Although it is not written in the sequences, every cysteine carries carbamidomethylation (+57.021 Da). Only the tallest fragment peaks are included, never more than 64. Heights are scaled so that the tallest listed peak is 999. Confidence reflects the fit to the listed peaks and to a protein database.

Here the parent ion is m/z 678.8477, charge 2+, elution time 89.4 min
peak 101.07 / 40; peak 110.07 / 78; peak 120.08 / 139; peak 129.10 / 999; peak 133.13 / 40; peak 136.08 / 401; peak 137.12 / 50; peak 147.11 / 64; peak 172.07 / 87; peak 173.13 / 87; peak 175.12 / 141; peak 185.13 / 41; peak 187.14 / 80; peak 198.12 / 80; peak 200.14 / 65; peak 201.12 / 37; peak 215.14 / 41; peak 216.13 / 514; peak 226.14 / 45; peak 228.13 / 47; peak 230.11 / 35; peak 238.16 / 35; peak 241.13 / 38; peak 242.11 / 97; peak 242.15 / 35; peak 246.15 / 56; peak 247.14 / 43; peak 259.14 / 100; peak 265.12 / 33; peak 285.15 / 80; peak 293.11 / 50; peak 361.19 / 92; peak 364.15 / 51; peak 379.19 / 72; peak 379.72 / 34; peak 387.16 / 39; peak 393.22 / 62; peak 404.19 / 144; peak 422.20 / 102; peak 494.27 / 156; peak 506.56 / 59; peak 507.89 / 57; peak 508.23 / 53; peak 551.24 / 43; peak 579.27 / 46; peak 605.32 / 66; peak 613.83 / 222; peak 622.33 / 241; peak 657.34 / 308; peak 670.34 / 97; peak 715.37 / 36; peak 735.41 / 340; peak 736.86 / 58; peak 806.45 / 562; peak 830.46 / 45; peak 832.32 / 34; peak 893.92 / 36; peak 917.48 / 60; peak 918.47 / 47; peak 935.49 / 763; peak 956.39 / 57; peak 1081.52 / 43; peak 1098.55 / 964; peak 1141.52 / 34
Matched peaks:
1098.55	y9
935.49	y8
806.45	y7
136.08	imm(Y)
735.41	y6
622.33	y5
613.83	y10^2+
494.27	y4
404.19	b3-H2O
175.12	y1
120.08	imm(F)
422.20	b3
259.14	b2
242.11	b2-NH3
670.34	precursor-NH3^2+
605.32	y10-NH3^2+
393.22	y3
917.48	y8-H2O
246.15	y2
364.15	internal YEA
293.11	internal YE
918.47	y8-NH3
1081.52	y9-NH3
551.24	b4
185.13	internal AL
101.07	imm(Q)
241.13	b2-H2O
230.11	internal QT
242.15	internal LQ
265.12	internal YE-CO
Proposed peptide: (carb)-SKYEALQTFAR
Reliability: 0.99
Elemental formula: C60H93N17O19
Monoisotopic mass: 1355.6834 Da
Mass error: -1.9 ppm
Precursor neutral mass: 1355.681 Da

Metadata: Sample from Homo sapiens. Conditions of this sample: material: cultured cells; method: SILAC triplex (light, medium, heavy), Q Exactive HCD DDA; mixed cell types: embryonic stem cells, embryonic stem cell-derived MSC, bone marrow-derived MSC; extract: chromatin-bound protein fraction; fraction: 11. Protein digestion was performed with trypsin. Fragmentation by HCD.